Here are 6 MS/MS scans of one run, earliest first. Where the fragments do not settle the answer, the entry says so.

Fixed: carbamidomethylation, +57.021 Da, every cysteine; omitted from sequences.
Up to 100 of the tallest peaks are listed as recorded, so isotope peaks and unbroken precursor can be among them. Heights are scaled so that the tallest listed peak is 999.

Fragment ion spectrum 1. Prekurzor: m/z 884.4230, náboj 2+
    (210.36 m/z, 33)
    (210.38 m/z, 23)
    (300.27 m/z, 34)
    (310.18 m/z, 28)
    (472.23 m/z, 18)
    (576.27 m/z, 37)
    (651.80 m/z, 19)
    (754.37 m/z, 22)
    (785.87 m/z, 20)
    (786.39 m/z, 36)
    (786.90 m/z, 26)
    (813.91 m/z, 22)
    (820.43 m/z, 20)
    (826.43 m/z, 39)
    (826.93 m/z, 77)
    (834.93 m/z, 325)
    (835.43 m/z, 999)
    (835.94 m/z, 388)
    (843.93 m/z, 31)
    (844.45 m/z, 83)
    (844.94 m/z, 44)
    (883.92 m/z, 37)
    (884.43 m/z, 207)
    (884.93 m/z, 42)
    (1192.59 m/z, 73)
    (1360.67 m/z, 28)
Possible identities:
- R[Label:13C(6)]S[Phospho]FVPEEEK[Label:2H(4)]HEER[Label:13C(6)] 70%
Ion assignments: y2 = 310.18; b4 = 576.27; y12-H3PO4++ = 754.37; y6-NH3 = 820.43; parent-H3PO4++ = 835.43; parent-H3PO4++ isotope = 835.94; parent++ = 884.43; parent++ isotope = 884.93; b9 = 1192.59; b11-H3PO4 = 1360.67

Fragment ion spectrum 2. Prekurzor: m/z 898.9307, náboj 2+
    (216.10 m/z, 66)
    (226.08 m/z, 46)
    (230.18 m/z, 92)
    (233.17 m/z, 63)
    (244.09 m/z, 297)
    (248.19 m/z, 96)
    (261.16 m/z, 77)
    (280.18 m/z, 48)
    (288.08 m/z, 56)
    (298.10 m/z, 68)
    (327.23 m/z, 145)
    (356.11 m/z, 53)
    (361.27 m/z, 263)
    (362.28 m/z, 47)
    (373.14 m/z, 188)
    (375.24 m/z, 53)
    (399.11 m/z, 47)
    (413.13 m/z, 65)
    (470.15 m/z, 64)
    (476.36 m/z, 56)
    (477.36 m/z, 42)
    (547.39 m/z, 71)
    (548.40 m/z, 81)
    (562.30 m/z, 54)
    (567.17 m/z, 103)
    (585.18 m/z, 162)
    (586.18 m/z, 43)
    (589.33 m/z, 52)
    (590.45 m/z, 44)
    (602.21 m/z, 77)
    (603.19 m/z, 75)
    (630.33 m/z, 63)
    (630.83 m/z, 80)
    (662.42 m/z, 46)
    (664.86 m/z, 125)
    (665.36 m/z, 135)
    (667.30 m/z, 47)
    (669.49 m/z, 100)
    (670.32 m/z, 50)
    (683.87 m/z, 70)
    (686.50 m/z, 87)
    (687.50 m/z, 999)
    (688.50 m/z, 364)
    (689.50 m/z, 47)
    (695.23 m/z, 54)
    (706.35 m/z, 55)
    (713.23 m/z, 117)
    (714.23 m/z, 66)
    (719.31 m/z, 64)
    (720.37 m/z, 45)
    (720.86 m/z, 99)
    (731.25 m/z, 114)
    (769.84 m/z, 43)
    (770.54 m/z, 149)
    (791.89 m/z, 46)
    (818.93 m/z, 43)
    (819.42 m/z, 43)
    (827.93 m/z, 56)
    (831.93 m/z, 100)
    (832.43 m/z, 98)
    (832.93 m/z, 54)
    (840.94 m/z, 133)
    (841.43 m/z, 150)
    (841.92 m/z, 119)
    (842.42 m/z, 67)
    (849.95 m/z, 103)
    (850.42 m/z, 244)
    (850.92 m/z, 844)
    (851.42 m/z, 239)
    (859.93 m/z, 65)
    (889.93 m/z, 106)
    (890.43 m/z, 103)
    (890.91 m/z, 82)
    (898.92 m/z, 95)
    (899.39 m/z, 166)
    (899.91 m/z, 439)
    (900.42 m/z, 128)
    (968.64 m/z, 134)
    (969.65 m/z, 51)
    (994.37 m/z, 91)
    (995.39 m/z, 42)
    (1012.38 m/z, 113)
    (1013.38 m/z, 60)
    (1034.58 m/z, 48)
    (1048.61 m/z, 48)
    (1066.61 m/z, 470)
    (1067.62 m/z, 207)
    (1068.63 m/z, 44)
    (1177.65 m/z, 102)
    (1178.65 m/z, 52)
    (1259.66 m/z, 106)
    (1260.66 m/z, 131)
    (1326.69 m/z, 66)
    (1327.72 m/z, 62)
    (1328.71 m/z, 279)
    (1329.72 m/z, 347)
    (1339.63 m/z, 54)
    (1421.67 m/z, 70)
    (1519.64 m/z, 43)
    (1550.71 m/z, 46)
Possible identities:
- EGEDGDQPTT[Phospho]PPK[Label:2H(4)]PLK[Label:2H(4)] 90%
Ion assignments: internal DGD = 288.08; b3-H2O = 298.10; internal PPK[Label:2H(4)] = 327.23; y3 = 361.27; y3 isotope = 362.28; b4-H2O = 413.13; b5-H2O = 470.15; b6-H2O = 585.18; b6-H2O isotope = 586.18; y10-NH3++ = 589.33; y5 = 590.45; b6 = 603.19; y12++ = 683.87; y6 = 687.50; y6 isotope = 688.50; y6 2nd isotope = 689.50; internal PTT[Phospho]PPK[Label:2H(4)] = 706.35; b7-H2O = 713.23; b7-NH3 = 714.23; b7 = 731.25; y7-H3PO4 = 770.54; parent-H3PO4++ = 849.95; parent-H2O++ = 889.93; parent-H2O++ isotope = 890.43; y9-H3PO4 = 968.64; y9-H3PO4 isotope = 969.65; b10-H3PO4 = 1012.38; y9-H2O = 1048.61; y9 = 1066.61; y9 isotope = 1067.62; y9 2nd isotope = 1068.63; y10-NH3 = 1177.65; y10-NH3 isotope = 1178.65

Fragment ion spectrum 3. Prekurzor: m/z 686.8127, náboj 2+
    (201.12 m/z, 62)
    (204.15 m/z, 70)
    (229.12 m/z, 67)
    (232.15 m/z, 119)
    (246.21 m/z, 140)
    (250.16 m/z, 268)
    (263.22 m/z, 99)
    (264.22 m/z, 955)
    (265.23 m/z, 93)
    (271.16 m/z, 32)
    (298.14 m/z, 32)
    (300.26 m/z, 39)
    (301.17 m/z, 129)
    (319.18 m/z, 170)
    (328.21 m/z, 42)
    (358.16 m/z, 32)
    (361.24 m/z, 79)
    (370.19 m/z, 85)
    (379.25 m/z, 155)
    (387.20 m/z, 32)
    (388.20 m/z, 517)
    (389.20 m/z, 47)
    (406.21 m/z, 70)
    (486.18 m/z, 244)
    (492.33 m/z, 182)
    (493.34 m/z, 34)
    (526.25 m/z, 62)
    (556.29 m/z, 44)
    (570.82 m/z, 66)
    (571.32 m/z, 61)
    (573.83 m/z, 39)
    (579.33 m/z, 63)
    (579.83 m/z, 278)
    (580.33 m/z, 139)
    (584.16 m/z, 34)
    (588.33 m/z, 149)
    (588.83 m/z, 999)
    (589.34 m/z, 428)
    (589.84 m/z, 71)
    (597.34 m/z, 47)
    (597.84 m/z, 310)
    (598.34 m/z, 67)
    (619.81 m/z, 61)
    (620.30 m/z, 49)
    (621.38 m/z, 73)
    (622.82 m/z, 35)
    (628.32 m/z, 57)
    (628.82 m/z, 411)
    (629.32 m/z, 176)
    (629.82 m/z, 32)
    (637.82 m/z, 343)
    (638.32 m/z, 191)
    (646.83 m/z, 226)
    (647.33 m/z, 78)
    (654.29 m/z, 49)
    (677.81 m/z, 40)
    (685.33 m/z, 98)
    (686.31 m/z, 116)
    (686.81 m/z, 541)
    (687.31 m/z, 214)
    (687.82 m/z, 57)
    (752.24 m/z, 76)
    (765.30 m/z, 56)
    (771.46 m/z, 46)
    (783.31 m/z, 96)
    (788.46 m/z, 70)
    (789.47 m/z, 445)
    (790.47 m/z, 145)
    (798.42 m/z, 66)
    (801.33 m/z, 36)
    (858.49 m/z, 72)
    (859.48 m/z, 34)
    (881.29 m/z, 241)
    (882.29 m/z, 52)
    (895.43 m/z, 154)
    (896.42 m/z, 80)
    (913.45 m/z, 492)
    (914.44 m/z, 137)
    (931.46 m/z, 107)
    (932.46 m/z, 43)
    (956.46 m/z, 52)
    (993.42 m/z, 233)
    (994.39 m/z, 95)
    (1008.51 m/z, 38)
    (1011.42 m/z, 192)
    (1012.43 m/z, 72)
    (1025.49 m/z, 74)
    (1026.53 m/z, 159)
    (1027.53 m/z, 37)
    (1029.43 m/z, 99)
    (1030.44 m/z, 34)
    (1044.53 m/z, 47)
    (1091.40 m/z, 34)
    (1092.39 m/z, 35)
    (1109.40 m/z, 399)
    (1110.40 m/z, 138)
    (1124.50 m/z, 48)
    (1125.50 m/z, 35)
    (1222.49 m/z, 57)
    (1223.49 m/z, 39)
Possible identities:
- R[Label:13C(6)]SS[Phospho]S[Phospho]PAELDLK[Label:2H(4)] 70%
- R[Label:13C(6)]S[Phospho]SS[Phospho]PAELDLK[Label:2H(4)] 30%
Ion assignments under the best match: internal LD-CO = 201.12; internal LD = 229.12; b2-H2O = 232.15; y2-H2O = 246.21; b2 = 250.16; y2 = 264.22; y2 isotope = 265.23; internal PAE = 298.14; b3-H3PO4 = 319.18; internal ELD = 358.16; y3-H2O = 361.24; y3 = 379.25; b4-H3PO4 = 486.18; y4 = 492.33; y4 isotope = 493.34; internal PAELD = 526.25; b4 = 584.16; y5 = 621.38; parent-H3PO4++ = 637.82; parent-H3PO4++ isotope = 638.32; parent-H2O++ = 677.81; parent++ = 686.81; parent++ isotope = 687.31; parent++ 2nd isotope = 687.82; b6 = 752.24; y7-H2O = 771.46; b7-H3PO4 = 783.31; y7 = 789.47; y7 isotope = 790.47; y8-H3PO4 = 858.49; y8-H3PO4 isotope = 859.48; b7 = 881.29; b7 isotope = 882.29; y8 = 956.46; b8 = 994.39; b9-H3PO4 = 1011.42; b9-H3PO4 isotope = 1012.43; y9-H3PO4 = 1025.49; b9-H2O = 1091.40; b9-NH3 = 1092.39; b9 = 1109.40; b9 isotope = 1110.40; b10-H3PO4 = 1124.50; b10-H3PO4 isotope = 1125.50; b10 = 1222.49; b10 isotope = 1223.49

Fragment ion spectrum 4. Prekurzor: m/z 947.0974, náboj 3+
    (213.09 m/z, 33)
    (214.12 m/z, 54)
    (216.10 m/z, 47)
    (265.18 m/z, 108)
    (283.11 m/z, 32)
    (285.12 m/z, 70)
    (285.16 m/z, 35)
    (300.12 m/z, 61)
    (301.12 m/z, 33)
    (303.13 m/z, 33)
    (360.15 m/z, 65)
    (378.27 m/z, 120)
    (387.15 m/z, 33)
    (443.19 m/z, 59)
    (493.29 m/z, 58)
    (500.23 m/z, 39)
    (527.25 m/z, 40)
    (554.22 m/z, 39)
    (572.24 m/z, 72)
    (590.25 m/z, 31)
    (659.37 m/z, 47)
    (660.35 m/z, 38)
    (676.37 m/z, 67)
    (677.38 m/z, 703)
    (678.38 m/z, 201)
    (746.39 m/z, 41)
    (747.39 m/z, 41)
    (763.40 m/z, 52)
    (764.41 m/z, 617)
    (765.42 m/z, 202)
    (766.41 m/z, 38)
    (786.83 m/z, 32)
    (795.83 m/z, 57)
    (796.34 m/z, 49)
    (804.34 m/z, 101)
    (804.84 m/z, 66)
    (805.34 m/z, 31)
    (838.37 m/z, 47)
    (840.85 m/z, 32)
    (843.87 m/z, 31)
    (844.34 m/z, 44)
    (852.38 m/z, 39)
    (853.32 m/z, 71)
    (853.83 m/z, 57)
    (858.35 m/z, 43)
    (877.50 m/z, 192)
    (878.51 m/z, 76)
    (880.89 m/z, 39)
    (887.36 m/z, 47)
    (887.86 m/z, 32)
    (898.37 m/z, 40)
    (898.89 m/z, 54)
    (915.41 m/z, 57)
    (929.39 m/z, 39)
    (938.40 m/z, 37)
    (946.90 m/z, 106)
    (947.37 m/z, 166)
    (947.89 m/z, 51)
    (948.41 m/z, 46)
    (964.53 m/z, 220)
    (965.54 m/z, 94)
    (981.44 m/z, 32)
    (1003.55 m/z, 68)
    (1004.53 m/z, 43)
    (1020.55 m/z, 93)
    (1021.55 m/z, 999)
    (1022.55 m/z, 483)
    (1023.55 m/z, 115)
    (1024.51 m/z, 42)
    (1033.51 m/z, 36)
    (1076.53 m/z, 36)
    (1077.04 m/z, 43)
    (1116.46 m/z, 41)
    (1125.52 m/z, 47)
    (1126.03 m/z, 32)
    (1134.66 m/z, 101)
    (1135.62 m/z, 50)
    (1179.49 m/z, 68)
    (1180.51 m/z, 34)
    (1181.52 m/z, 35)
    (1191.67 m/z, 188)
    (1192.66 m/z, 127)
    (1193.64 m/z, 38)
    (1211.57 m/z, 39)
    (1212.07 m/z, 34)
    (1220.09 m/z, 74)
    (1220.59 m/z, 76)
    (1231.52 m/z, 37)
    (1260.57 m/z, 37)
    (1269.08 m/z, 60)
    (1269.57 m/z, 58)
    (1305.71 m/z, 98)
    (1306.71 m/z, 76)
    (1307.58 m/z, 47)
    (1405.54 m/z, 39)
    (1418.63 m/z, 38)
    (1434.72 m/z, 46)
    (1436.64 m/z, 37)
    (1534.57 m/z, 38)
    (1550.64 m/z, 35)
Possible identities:
- SSQGTESGK[Label:2H(4)]DS[Phospho]EQENGLGSLSPSDLNK[Label:2H(4)] 98%
Ion assignments: internal SQ = 216.10; y2 = 265.18; internal ENG-H2O = 283.11; b3-H2O = 285.12; internal NGL = 285.16; internal PSD = 300.12; internal ENG = 301.12; b3 = 303.13; b4 = 360.15; y3 = 378.27; internal EQE = 387.15; b5-H2O = 443.19; y4 = 493.29; internal PSDLN = 527.25; b6-H2O = 572.24; b6 = 590.25; y6-H2O = 659.37; y6-NH3 = 660.35; y6 = 677.38; y6 isotope = 678.38; y7-H2O = 746.39; y7-NH3 = 747.39; y7 = 764.41; y7 isotope = 765.42; b16-H3PO4++ = 804.34; b16-H3PO4++ isotope = 804.84; b16-H2O++ = 844.34; b16++ = 853.32; b16++ isotope = 853.83; y8 = 877.50; b18-H2O++ = 929.39; b18++ = 938.40; y9 = 964.53; y9 isotope = 965.54; b10 = 981.44; y10-H2O = 1003.55; y10-NH3 = 1004.53; y10 = 1021.55; y10 isotope = 1022.55; y10 2nd isotope = 1023.55; y21-H3PO4++ = 1076.53; y21-H3PO4++ isotope = 1077.04; y21++ = 1125.52; b12-H3PO4 = 1179.49; y22-NH3++ = 1181.52; y12 = 1191.67; y24-H3PO4++ = 1220.09; y24-H3PO4++ isotope = 1220.59; b24++ = 1231.52; y24++ = 1269.08; y24++ isotope = 1269.57; y13 = 1305.71; y13 isotope = 1306.71; b13-H3PO4 = 1307.58; b13 = 1405.54; y14 = 1434.72; b14 = 1534.57; b15-H3PO4 = 1550.64

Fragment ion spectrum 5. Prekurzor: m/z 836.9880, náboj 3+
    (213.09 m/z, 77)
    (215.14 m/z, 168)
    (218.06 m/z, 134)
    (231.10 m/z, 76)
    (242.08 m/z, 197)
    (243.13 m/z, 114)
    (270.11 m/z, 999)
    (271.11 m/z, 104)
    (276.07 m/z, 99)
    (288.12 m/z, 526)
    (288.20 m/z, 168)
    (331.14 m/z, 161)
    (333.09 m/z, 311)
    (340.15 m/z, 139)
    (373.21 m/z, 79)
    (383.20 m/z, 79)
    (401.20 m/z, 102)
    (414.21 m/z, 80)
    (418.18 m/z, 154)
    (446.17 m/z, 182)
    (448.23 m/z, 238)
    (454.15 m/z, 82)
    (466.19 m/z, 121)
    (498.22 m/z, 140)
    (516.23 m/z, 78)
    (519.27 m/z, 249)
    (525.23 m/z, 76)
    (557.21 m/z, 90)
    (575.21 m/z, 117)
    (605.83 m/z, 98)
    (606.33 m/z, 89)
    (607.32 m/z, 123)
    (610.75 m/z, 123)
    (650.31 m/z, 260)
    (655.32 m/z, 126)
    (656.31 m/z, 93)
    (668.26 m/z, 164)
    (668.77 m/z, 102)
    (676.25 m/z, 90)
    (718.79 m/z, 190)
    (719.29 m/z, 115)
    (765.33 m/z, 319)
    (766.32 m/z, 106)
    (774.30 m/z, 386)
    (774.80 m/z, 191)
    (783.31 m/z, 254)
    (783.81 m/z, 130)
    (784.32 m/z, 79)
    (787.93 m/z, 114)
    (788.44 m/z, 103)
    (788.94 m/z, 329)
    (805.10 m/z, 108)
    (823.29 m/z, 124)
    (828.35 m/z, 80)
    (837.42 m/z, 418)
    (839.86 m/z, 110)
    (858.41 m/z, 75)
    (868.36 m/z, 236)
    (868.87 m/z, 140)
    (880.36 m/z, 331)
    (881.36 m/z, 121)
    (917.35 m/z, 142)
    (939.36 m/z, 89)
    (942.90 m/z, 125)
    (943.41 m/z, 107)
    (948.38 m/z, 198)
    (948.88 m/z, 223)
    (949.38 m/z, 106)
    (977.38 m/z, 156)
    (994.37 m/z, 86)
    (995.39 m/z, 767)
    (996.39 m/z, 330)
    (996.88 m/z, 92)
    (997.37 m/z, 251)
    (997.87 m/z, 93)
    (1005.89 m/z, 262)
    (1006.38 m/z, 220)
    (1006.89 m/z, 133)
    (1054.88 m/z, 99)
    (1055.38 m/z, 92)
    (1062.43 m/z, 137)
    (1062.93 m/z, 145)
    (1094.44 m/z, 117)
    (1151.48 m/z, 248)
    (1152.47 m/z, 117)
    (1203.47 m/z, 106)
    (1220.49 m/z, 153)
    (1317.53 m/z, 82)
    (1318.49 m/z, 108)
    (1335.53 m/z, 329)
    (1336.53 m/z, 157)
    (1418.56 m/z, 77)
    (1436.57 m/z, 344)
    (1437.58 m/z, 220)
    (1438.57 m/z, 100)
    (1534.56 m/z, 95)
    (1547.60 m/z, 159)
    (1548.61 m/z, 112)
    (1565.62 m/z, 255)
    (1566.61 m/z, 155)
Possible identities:
- GTELDCGIETDS[Phospho]GVDDDMACHK[Label:2H(4)] 99%
Ion assignments: internal TE-H2O = 213.09; internal EL-CO = 215.14; internal CG = 218.06; internal TE = 231.10; internal EL = 243.13; b3-H2O = 270.11; b3-H2O isotope = 271.11; internal DC = 276.07; b3 = 288.12; y2 = 288.20; internal CGI = 331.14; internal DCG = 333.09; a4 = 373.21; b4-H2O = 383.20; b4 = 401.20; internal LDCG = 446.17; y3 = 448.23; b5-H2O = 498.22; b5 = 516.23; y4 = 519.27; y11-H3PO4++ = 610.75; y5 = 650.31; y12-H3PO4++ = 668.26; y12-H3PO4++ isotope = 668.77; b6 = 676.25; y13-H3PO4++ = 718.79; y6 = 765.33; y14-H3PO4++ = 783.31; y14-H3PO4++ isotope = 783.81; y14-H2O++ = 823.29; b8-H2O = 828.35; y15-H3PO4++ = 839.86; y16-H3PO4++ = 868.36; y16-H3PO4++ isotope = 868.87; y7 = 880.36; y7 isotope = 881.36; y16++ = 917.35; y17-H3PO4++ = 948.38; y17-H3PO4++ isotope = 948.88; y17-H3PO4++ 2nd isotope = 949.38; y8-H2O = 977.38; y8 = 995.39; y8 isotope = 996.39; y17++ = 997.37; y17++ isotope = 997.87; y18-H3PO4++ = 1005.89; y18++ = 1054.88; y18++ isotope = 1055.38; y19-H3PO4++ = 1062.43; y19-H3PO4++ isotope = 1062.93; y9 = 1094.44; y10 = 1151.48; y10 isotope = 1152.47; y11-H3PO4 = 1220.49; b13-H3PO4 = 1317.53; y11 = 1318.49; y12-H3PO4 = 1335.53; y12-H3PO4 isotope = 1336.53; y13-H3PO4 = 1436.57; y13-H3PO4 isotope = 1437.58; y13-H3PO4 2nd isotope = 1438.57; y13 = 1534.56; y14-H3PO4 = 1565.62; y14-H3PO4 isotope = 1566.61

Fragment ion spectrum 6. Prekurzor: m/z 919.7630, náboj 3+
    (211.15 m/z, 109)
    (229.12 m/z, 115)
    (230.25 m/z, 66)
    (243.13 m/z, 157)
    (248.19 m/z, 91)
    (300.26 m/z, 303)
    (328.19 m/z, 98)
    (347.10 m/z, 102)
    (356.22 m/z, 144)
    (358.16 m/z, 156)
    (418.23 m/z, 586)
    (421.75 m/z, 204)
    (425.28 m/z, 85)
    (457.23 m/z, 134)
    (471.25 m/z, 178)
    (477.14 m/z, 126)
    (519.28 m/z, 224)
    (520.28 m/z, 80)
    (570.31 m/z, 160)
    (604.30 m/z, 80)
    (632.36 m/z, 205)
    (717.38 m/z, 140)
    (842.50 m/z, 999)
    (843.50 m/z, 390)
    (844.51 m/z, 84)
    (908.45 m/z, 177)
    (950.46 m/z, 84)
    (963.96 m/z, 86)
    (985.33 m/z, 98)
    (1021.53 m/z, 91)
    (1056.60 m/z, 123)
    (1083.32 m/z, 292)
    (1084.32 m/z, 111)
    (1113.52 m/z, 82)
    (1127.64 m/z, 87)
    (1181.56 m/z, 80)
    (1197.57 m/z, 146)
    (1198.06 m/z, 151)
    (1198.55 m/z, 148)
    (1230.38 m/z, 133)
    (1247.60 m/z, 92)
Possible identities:
- VDLELFPS[Phospho]PDM[Oxidation]ECADVPLLTPSSK selected as M+1 90%
Ion assignments: internal PL = 211.15; internal DL = 229.12; internal LE = 243.13; b3 = 328.19; internal CAD = 347.10; internal LEL = 356.22; internal DLE = 358.16; y4 = 418.23; y8++ = 421.75; internal PLLT = 425.28; b4 = 457.23; internal DLEL = 471.25; internal PS[Phospho]PD = 477.14; y5 = 519.28; y5 isotope = 520.28; b5 = 570.31; y6 = 632.36; b6 = 717.38; y8 = 842.50; y8 isotope = 843.50; y10 = 1056.60; y11 = 1127.64

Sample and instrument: Sample organism: Homo sapiens. Proteolysis was carried out with trypsin. Fragmentation by HCD; spectra measured on Q Exactive HF-X.